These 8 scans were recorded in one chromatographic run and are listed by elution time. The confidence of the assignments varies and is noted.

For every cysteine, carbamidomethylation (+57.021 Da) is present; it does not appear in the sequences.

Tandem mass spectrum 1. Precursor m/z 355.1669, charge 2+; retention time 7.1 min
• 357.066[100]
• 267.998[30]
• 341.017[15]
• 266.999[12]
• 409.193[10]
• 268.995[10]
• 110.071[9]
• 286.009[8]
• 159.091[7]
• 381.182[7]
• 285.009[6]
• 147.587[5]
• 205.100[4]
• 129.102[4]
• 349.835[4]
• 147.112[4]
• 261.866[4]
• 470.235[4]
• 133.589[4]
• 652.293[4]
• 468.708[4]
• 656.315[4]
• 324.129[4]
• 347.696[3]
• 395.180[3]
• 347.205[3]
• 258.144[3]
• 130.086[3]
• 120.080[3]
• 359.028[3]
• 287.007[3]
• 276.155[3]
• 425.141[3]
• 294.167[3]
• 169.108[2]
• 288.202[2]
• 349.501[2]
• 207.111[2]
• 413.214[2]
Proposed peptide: unidentified
Part of the spectrum fits: RHDWGHEK (3+), giving y1 147.112, y2 276.155, b2 294.167, b3 409.193, y3 413.214, y4 470.235, b5 652.293, y5 656.315

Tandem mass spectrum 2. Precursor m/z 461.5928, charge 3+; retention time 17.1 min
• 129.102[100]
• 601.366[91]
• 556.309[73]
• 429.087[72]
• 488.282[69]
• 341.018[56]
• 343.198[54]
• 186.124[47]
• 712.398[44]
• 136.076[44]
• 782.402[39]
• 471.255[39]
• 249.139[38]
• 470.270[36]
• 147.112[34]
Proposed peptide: unknown

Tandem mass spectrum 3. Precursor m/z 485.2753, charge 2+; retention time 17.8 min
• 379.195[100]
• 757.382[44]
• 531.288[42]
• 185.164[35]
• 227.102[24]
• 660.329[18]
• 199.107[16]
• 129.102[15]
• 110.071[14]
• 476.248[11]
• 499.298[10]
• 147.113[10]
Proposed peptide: no reliable match

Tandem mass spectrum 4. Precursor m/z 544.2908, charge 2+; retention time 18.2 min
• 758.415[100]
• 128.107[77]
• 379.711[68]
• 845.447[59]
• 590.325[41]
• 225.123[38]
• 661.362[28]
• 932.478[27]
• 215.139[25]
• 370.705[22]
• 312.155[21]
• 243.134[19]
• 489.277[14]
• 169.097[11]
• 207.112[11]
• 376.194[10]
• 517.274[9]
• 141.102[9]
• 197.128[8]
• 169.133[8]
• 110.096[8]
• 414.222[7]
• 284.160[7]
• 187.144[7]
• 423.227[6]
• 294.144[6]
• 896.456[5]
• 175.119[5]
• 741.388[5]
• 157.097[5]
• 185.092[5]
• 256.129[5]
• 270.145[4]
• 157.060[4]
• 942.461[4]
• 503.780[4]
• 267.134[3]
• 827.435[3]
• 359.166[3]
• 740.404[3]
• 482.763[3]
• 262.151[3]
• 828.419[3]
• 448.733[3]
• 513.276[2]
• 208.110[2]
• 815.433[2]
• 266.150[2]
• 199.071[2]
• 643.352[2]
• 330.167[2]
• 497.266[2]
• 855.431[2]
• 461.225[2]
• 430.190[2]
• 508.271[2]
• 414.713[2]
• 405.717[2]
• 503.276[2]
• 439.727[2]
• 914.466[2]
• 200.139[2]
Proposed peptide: no peptide assigned

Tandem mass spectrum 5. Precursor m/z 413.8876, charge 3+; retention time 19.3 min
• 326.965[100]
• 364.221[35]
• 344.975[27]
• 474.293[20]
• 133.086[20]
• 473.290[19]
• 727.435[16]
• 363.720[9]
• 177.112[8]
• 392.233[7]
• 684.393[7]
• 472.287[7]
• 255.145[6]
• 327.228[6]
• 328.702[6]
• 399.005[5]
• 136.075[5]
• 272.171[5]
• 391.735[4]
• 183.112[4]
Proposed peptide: unknown

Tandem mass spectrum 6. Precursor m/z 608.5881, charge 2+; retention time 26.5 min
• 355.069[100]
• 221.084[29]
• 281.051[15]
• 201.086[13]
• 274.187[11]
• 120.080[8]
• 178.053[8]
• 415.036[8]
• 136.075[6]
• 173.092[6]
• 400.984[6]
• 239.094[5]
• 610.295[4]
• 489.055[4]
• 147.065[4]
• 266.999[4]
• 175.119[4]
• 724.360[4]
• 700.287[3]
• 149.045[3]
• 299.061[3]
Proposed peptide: no reliable match

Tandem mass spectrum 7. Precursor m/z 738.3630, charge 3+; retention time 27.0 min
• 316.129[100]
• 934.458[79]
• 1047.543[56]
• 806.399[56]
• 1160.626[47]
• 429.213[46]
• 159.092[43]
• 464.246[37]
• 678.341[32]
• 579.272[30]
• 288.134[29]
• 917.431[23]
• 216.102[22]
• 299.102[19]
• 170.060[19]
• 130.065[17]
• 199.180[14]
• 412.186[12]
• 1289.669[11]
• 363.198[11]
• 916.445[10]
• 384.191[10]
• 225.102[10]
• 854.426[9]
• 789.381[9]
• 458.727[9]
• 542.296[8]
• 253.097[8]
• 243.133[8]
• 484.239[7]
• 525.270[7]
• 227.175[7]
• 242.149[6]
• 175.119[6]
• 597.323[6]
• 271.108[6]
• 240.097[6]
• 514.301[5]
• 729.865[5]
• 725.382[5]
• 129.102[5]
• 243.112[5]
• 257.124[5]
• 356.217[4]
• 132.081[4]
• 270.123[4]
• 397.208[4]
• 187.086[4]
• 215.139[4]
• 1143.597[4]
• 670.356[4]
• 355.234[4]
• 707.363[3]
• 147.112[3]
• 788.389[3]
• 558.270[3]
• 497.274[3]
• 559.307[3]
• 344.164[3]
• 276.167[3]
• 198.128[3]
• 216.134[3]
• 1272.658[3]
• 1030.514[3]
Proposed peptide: unassigned
Part of the spectrum fits: WELLQQVDTSTR (2+), giving y1 175.119, y2 276.167, b2 316.129, y3 363.198, b3 429.213, y4 464.246, b4 542.296, y5 579.272, b5 670.356, y6 678.341, y7 806.399, y8 934.458, y9 1047.543, y10 1160.626, y11 1289.669

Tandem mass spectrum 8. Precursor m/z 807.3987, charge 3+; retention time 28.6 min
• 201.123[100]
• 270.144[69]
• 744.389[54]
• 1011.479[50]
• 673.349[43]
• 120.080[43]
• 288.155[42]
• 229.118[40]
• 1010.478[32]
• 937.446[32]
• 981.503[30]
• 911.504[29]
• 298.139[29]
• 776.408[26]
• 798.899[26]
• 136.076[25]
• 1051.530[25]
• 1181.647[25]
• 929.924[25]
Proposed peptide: none found

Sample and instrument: Conditions of this sample: material: biological traces on historical clothing; extract: SDS-PAGE single band, trypsin digest. Protease used: trypsin. Source instrument: Orbitrap Astral.